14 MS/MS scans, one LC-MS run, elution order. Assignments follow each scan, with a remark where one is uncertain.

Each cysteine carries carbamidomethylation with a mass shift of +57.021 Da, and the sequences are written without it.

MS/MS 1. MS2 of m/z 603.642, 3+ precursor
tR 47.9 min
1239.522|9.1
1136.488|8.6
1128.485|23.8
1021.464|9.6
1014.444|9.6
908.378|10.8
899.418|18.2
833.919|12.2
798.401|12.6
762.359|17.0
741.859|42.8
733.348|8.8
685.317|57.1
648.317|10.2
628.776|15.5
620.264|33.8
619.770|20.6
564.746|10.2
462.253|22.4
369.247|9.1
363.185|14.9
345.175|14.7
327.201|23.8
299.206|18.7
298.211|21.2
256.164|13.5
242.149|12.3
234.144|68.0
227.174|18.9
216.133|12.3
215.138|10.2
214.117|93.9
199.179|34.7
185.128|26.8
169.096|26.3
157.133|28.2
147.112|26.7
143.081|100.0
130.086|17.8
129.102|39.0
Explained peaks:
- y1, 147.11
- y2, 234.14
- y3, 363.19
- y4, 462.25
- y6, 648.32
- y7, 762.36
- y8, 899.42
- y9, 1014.44
- y10, 1128.49
- y10^2, 564.75
- y11^2, 628.78
- y12^2, 685.32
- y13^2, 741.86
- y14^2, 798.40
- y15^2, 833.92
- b2, 143.08
- b3, 214.12
- b4, 327.20
- y1-H2O, 129.10
- y1-NH3, 130.09
- y2-H2O, 216.13
- y3-H2O, 345.18
- y11-NH3, 1239.52
- y11-H2O^2, 619.77
- y11-NH3^2, 620.26
- y13-NH3^2, 733.35
- a4, 299.21
- internal AL-CO, 157.13
- internal AL, 185.13
- internal LL-CO, 199.18
- internal LL, 227.17
- internal LQ, 242.15
- internal AAL, 256.16
- internal ALL, 298.21
- internal AALL, 369.25
Match: AAALLLQNDHNADVESK
Confidence in the match: near certain
Molecular formula: C76H125N23O28
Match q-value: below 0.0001
Neutral mass: 1807.904 Da
Order not shown by the fragments: A12-D13

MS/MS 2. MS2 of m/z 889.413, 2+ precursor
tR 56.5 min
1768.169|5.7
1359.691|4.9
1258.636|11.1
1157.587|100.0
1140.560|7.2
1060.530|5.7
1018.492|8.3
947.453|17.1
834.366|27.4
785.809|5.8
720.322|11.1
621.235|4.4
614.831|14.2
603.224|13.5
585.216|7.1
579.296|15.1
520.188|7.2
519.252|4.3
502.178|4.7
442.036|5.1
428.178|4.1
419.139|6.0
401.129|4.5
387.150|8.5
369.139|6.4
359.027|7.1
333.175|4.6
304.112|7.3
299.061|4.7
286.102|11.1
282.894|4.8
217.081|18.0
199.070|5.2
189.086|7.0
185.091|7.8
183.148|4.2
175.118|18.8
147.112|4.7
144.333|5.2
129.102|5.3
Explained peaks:
- y1, 175.12
- y4, 519.25
- y6, 720.32
- y7, 834.37
- y8, 947.45
- y9, 1060.53
- y10, 1157.59
- y10^2, 579.30
- y11, 1258.64
- y12, 1359.69
- b2, 217.08
- b3, 304.11
- b4, 419.14
- b5, 520.19
- b6, 621.24
- y10-NH3, 1140.56
- b2-H2O, 199.07
- b3-H2O, 286.10
- b4-H2O, 401.13
- b5-H2O, 502.18
- b6-H2O, 603.22
- a2, 189.09
Match: DTSDTTPLLNNSTQDR
Confidence in the match: near certain
Molecular formula: C70H116N22O32
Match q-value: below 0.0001
Neutral mass: 1776.811 Da
Order not shown by the fragments: D1-T2, N11-S12, T13-D15

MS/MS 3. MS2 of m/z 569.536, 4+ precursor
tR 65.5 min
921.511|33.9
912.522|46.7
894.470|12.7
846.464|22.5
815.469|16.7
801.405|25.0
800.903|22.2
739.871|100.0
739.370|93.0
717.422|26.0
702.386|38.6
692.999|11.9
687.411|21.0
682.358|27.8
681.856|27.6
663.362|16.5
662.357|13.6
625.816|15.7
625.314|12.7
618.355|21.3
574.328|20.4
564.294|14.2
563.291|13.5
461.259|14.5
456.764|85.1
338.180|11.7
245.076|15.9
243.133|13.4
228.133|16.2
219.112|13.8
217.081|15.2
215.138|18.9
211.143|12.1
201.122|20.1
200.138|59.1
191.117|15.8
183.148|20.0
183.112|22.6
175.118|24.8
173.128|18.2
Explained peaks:
- y5, 618.36
- y6, 717.42
- y7, 846.46
- b2, 200.14
- b2-NH3, 183.11
Match: AKDEQYSHLDELEVTRVDK
Confidence in the match: toss-up
Neutral mass: 2274.115 Da
Another precursor seems to contribute: GGIPLNTGAALR/2 at m/z 570.33, with y1 175.12, b3 228.13, y7 702.39, y8 815.47, y9 912.52

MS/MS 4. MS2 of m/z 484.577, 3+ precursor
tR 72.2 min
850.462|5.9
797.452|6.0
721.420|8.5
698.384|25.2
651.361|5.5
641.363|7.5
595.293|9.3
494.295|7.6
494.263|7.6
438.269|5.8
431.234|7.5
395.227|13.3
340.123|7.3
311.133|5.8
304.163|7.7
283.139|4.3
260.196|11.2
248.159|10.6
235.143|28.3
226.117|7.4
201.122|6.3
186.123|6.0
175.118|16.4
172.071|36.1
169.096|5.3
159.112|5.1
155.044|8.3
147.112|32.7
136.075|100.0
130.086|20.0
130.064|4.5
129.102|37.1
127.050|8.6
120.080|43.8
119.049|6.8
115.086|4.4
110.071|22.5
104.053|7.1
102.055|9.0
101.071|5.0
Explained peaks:
- y1, 147.11
- y2, 260.20
- y7, 721.42
- y8, 850.46
- y9^2, 494.26
- y11^2, 595.29
- y1-H2O, 129.10
- y1-NH3, 130.09
- a2, 235.14
- internal SDH, 340.12
- imm E, 102.06
- imm H, 110.07
- imm F, 120.08
- imm Y, 136.08
Match: YVSDHEGFSGILK
Confidence in the match: near certain
Molecular formula: C66H98N16O21
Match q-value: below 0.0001
Neutral mass: 1450.709 Da
Order not shown by the fragments: Y1-V2, S3-D4, G7-I11

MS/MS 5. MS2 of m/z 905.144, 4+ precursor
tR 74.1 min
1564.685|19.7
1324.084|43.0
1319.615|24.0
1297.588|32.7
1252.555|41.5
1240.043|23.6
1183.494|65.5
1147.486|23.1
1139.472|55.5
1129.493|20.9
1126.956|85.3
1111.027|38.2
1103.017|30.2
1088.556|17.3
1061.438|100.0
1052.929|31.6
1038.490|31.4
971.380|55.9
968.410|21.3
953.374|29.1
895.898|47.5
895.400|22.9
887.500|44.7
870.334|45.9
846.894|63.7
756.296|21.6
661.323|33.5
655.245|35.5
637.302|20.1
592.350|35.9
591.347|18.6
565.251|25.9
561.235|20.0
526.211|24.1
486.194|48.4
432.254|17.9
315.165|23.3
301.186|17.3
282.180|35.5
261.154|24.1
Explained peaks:
- y3, 432.25
- y5, 661.32
- y11, 1319.62
- y16^2, 968.41
- y18^2, 1061.44
- y19^2, 1126.96
- y20^2, 1183.49
- y21^2, 1240.04
- y23^2, 1324.08
- b5, 526.21
- b6, 655.25
- b7, 756.30
- b8, 870.33
- b9, 971.38
- b9^2, 486.19
- b11, 1139.47
- b12, 1252.56
- y18-NH3^2, 1052.93
- b9-H2O, 953.37
- b11-H2O^2, 561.24
- internal PAI, 282.18
Match: HMEAGETNTPAIIMGEENEEDTDNSQLNDREK
Confidence in the match: very likely
Molecular formula: C144H229N43O62S2
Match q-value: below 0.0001
Neutral mass: 3616.547 Da
Order not shown by the fragments: H1-G5, P10-A11, G15-E16, E17-D21, T22-L27, N28-D29, R30-K32

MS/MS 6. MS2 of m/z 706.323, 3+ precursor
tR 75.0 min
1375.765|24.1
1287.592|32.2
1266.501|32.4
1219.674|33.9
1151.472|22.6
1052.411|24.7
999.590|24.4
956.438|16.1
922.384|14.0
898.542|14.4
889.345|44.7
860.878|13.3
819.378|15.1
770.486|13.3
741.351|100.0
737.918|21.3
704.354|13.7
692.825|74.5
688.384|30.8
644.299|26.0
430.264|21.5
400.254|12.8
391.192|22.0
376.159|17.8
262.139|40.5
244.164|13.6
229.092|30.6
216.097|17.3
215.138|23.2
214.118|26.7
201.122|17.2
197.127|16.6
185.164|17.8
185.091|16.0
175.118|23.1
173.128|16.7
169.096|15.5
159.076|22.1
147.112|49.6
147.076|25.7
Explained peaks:
- y1, 175.12
- y3, 391.19
- y6, 704.35
- y7, 819.38
- y8, 956.44
- y11, 1287.59
- y11^2, 644.30
- y12^2, 692.83
- y13^2, 741.35
- b2, 159.08
- internal GTG, 216.10
Match: TGTGGFDPPPAYHDVVDSER
Confidence in the match: very likely
Molecular formula: C92H133N25O33
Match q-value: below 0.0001
Neutral mass: 2115.947 Da
Order not shown by the fragments: T1-G2, T3-D7, P10-Y12, V15-D17, S18-E19
Another precursor seems to contribute: VNNNSLVGVGYTQTLRPGVK/3 at m/z 706.06, with y1 147.11, b2 214.12, y4 400.25, y7 770.49, y8 898.54, y9 999.59, y11 1219.67, y13 1375.77

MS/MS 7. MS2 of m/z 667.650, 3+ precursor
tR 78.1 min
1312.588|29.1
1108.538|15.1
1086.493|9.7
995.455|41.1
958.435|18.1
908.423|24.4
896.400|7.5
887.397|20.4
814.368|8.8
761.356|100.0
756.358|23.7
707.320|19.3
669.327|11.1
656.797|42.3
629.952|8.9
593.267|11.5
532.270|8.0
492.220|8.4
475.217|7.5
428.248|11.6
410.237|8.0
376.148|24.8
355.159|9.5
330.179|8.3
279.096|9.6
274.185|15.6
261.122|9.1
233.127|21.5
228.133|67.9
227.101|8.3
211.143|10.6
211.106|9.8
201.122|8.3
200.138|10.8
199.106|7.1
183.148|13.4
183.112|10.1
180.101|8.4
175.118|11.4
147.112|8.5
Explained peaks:
- y1, 175.12
- y2, 274.19
- y4, 532.27
- y5, 669.33
- y6, 756.36
- y7, 887.40
- y8, 958.44
- y9, 1086.49
- y11, 1312.59
- y11^2, 656.80
- y12^2, 707.32
- y14^2, 814.37
- y16^3, 629.95
- b2, 211.14
- a2, 183.15
- internal PEQ, 355.16
- internal PYD, 376.15
- internal PYDV, 475.22
Match: LPYDVTPEQAMSHEEVR
Confidence in the match: near certain
Molecular formula: C86H133N23O30S
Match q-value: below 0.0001
Neutral mass: 1999.928 Da
Order not shown by the fragments: D4-V5, P7-E8
Another precursor seems to contribute: LNISFPATGCQK/2 at m/z 668.34, with y1 147.11, b2 228.13, b4 428.25, y4 492.22, y5 593.27, y7 761.36, y8 908.42, y9 995.46, y10 1108.54

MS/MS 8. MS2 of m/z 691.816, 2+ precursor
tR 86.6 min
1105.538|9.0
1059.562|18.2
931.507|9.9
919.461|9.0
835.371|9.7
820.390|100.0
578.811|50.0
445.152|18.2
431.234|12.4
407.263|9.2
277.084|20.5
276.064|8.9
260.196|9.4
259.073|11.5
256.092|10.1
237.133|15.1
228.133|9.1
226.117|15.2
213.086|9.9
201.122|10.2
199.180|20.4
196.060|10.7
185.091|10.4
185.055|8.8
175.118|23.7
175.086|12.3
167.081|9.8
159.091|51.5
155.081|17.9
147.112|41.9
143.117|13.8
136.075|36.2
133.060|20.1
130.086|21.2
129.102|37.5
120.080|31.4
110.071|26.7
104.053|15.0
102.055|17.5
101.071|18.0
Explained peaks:
- y1, 175.12
- y4, 431.23
- y7, 820.39
- y8, 919.46
- y9, 1105.54
- b2, 277.08
- b2-CH4SO, 213.09
- b2-H2O, 259.07
- b3-H2O, 445.15
- a1, 102.06
- imm Q, 101.07
- imm M, 104.05
- imm Y, 136.08
- imm W, 159.09
Match: EM(ox)WVPYEAGQR at M+1
Confidence in the match: very likely
Molecular formula: C61H88N16O19S
Neutral mass: 1381.617 Da (M+1 peak)
Order not shown by the fragments: E1-M2, P5-E7, A8-Q10

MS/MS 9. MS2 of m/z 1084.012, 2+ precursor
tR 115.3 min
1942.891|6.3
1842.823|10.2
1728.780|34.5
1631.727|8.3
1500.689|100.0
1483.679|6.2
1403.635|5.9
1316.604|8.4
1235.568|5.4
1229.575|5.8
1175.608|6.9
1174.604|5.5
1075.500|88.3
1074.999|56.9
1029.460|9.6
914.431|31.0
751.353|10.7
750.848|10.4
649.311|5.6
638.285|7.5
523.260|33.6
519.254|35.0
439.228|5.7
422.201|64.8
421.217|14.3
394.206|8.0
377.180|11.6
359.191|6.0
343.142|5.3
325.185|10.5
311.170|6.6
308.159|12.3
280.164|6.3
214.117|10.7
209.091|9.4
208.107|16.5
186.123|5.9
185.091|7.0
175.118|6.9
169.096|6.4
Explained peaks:
- y1, 175.12
- y4, 523.26
- y5, 638.29
- y7, 914.43
- y8, 1029.46
- y10, 1229.58
- y11, 1316.60
- y12, 1403.64
- y13, 1500.69
- y13^2, 750.85
- y14, 1631.73
- y15, 1728.78
- y16, 1842.82
- b3, 325.19
- b4, 439.23
- b2-H2O, 208.11
- b2-NH3, 209.09
- b3-NH3, 308.16
- b4-H2O, 421.22
- b4-NH3, 422.20
- b5-NH3, 519.25
- b6-H2O, 649.31
- b12-H2O, 1235.57
- parent-H2O^2, 1075.00
- parent-NH3^2, 1075.50
- internal PS, 185.09
- internal VN-CO, 186.12
- internal VN, 214.12
- internal PVN, 311.17
- internal NPM, 343.14
- y13^2+i, 751.35
Match: QPVNPMPSSSLDYLDNAYR
Confidence in the match: near certain
Molecular formula: C94H143N25O32S
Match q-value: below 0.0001
Neutral mass: 2166.009 Da
Order not shown by the fragments: Q1-V3, S10-L11, Y13-L14, N16-Y18

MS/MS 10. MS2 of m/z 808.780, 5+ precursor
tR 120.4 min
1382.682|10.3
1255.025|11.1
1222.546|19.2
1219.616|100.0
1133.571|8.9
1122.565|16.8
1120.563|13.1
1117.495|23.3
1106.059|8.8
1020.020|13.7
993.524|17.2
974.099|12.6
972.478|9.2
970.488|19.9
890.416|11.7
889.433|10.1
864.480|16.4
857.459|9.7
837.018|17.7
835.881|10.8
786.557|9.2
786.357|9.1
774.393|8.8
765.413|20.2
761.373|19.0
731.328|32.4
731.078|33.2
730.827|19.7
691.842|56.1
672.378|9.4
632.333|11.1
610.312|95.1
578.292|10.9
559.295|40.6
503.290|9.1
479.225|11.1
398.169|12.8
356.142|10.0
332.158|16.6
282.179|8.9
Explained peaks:
- y4, 503.29
- y5, 632.33
- y6, 761.37
- y7, 890.42
- y11, 1222.55
- y14^2, 835.88
- y22^2, 1255.03
- y22^3, 837.02
- y26^3, 974.10
- b3, 282.18
- b10, 1120.56
- y10-H2O, 1117.50
- internal PAY, 332.16
- internal PAYF, 479.23
- internal PAYFV, 578.29
Match: IPAYFVTVNDPSVKPGEDMDGHYWVSGSTEEEAREK
Confidence in the match: very likely
Molecular formula: C178H263N45O61S
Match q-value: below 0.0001
Neutral mass: 4038.864 Da
Order not shown by the fragments: I1-A3, Y4-D10, P11-K14, P15-H22, Y23-V25, S26-T29, A33-K36

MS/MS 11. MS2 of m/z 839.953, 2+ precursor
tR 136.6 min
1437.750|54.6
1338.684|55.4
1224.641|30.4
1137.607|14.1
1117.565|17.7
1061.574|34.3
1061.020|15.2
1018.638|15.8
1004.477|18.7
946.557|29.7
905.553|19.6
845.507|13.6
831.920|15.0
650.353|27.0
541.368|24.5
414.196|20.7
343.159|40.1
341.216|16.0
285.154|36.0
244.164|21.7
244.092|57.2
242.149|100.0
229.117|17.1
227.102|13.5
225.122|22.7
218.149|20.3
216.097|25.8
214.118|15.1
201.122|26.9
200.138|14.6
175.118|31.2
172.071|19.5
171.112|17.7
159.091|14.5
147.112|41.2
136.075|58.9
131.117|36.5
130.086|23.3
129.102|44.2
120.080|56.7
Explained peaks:
- y1, 175.12
- y7, 845.51
- y8, 946.56
- y9, 1061.57
- y10, 1224.64
- y11, 1338.68
- y12, 1437.75
- b2, 242.15
- b3, 341.22
- b2-NH3, 225.12
- imm Y, 136.08
Match: LQVNYDTTLELLTR
Confidence in the match: near certain
Molecular formula: C74H123N19O25
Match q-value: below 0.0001
Neutral mass: 1677.891 Da
Order not shown by the fragments: L1-Q2, T8-T13

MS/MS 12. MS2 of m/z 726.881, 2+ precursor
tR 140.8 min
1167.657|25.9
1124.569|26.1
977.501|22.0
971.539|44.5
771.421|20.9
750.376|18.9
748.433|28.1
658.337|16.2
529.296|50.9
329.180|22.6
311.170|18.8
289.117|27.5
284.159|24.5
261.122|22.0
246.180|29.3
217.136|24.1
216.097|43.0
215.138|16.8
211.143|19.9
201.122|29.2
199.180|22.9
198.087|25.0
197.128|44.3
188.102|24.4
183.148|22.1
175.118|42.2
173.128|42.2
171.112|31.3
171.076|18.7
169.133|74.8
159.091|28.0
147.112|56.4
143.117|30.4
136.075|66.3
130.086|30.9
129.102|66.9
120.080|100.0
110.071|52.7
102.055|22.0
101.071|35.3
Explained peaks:
- y1, 147.11
- y6, 750.38
- y8, 977.50
- y9, 1124.57
- b2, 216.10
- b3, 329.18
- y1-H2O, 129.10
- y1-NH3, 130.09
- b2-H2O, 198.09
- b3-H2O, 311.17
- a2, 188.10
- imm F, 120.08
Match: NTLFNLNNFLDK
Confidence in the match: very likely
Molecular formula: C66H101N17O20
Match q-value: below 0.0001
Neutral mass: 1451.747 Da
Order not shown by the fragments: N1-T2, N5-L6, N7-D11

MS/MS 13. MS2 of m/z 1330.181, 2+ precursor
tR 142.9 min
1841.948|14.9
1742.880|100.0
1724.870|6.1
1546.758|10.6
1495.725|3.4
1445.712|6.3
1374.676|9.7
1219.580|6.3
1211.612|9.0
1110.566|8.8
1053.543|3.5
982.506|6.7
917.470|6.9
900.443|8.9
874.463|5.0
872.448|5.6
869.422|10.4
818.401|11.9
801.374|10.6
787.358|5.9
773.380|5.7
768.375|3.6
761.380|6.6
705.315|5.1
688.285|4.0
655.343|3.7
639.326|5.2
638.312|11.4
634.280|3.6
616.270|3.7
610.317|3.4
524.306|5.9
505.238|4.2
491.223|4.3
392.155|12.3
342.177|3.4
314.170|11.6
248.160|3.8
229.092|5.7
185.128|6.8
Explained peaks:
- y2, 248.16
- y4, 524.31
- y6, 768.38
- y7, 869.42
- y8, 982.51
- y9, 1053.54
- y10, 1110.57
- y11, 1211.61
- y12, 1374.68
- y13, 1445.71
- y14, 1546.76
- y16, 1742.88
- y17, 1841.95
- b2, 185.13
- b3, 314.17
- b6, 655.34
- b7, 818.40
- b8, 917.47
- y16-H2O, 1724.87
- b6-NH3, 638.31
- b7-NH3, 801.37
- b8-NH3, 900.44
- internal NN, 229.09
- internal LNN, 342.18
- internal NNY, 392.16
- internal NNYV, 491.22
- internal LNNY, 505.24
Match: LAELNNYVPVTAYTGALTEDYITK
Confidence in the match: near certain
Molecular formula: C121H187N27O40
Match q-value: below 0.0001
Neutral mass: 2658.347 Da
Order not shown by the fragments: L1-A2, L4-N6, P9-V10, E19-D20, Y21-I22, T23-K24

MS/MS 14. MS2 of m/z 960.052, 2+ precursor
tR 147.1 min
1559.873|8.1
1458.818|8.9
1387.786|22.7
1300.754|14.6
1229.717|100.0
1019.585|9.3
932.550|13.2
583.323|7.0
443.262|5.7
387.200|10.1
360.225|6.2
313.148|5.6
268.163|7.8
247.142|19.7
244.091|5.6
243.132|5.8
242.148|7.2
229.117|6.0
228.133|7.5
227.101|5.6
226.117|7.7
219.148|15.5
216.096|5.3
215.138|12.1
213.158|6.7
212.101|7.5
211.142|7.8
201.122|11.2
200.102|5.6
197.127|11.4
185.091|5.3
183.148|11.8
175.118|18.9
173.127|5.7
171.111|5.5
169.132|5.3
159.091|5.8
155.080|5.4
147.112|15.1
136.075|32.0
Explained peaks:
- y1, 175.12
- y8, 932.55
- y9, 1019.59
- y11, 1229.72
- y12, 1300.75
- y13, 1387.79
- y14, 1458.82
- y15, 1559.87
- b2, 247.14
- b3, 360.23
- b4-H2O, 443.26
- a2, 219.15
- internal IS-CO, 173.13
- internal PI-CO, 183.15
- internal SP, 185.09
- internal LT-H2O, 197.13
- internal IS, 201.12
- internal PI, 211.14
- internal VL, 213.16
- internal LT, 215.14
Match: FVLTASAPISPTVLSFLR
Confidence in the match: near certain
Molecular formula: C91H147N21O24
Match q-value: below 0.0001
Neutral mass: 1918.089 Da
Order not shown by the fragments: F1-V2, P8-I9, P11-L17

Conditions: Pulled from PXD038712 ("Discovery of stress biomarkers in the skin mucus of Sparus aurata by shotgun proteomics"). This one is from Sparus aurata. Experimental condition: material: skin mucus; treatment: hypoxia. The proteins underwent trypsin digestion. Measurements were performed with Q Exactive as the instrument.